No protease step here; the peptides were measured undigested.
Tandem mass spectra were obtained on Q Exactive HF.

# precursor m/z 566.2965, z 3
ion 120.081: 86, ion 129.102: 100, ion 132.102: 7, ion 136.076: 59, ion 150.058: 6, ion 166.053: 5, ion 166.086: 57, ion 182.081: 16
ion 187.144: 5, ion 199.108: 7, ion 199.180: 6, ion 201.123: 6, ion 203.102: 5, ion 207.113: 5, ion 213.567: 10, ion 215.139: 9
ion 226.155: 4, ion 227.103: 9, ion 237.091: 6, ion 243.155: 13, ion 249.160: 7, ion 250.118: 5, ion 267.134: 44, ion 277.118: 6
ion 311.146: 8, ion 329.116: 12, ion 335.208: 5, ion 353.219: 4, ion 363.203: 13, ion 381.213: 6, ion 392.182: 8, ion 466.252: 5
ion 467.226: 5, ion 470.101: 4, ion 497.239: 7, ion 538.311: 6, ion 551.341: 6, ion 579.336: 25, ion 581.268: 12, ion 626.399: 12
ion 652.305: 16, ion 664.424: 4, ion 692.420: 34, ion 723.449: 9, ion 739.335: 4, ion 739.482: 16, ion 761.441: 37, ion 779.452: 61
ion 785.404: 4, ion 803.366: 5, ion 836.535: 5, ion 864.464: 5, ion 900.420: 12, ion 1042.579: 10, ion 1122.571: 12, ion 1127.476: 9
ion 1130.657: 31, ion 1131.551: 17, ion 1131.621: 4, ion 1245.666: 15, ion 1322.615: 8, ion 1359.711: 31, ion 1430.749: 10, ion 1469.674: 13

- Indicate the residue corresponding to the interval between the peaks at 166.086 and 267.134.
  The spacing of 101.048 matches threonine (T), whose residue mass is 101.048.

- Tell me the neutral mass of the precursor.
  1695.868 Da, from (m/z − 1.00728) × 3.

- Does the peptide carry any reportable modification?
  None.

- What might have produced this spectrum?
  RAHTLLSPPSANNATF [99%]

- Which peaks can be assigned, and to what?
  120.081 (F immonium), 166.086 (y1), 187.144 (int(TL-CO)), 201.123 (int(LS)), 215.139 (int(TL)), 267.134 (y2), 466.252 (b4), 467.226 (int(PPSAN)), 551.341 (a5), 579.336 (b5), 581.268 (int(PPSANN)), 664.424 (a6), 692.420 (b6), 761.441 (b7-H2O), 779.452 (b7), 803.366 (y8-H2O), 900.420 (y9-H2O), 1042.579 (b10-H2O), 1131.621 (b11), 1245.666 (b12), 1359.711 (b13), 1430.749 (b14)